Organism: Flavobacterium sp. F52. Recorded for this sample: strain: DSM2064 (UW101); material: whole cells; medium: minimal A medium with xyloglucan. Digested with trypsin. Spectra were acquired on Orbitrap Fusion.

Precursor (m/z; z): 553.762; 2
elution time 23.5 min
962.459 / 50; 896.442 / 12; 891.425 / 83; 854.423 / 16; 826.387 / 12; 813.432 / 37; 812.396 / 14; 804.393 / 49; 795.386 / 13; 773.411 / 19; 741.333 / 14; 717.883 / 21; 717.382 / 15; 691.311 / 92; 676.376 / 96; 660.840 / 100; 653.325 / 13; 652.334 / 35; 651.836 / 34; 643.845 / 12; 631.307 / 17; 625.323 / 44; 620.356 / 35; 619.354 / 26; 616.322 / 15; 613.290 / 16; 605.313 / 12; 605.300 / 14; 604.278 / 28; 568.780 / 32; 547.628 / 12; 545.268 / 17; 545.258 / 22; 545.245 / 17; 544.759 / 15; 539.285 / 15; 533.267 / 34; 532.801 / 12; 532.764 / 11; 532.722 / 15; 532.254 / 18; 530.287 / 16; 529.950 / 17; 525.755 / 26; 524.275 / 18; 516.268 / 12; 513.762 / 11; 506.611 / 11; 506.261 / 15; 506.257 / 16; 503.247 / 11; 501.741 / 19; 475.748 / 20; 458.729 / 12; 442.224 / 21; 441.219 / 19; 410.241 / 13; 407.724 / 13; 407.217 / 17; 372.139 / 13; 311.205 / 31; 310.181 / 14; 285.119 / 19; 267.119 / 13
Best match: SGASISYMYK, probability 0.99
PTMs: none
Monoisotopic mass: 1105.5114 Da
Bonds covered: 7 of 9
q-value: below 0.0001
Precursor neutral mass: 1105.509 Da
Fragment assignments: 691.311: y5; 891.425: y7; 962.459: y8; 804.393: y6; 604.278: y4; 501.741: y9-NH3++; 441.219: y3; 285.119: b4-H2O; 545.245: precursor-NH3++; 544.759: precursor-H2O++; 310.181: y2; 503.247: b6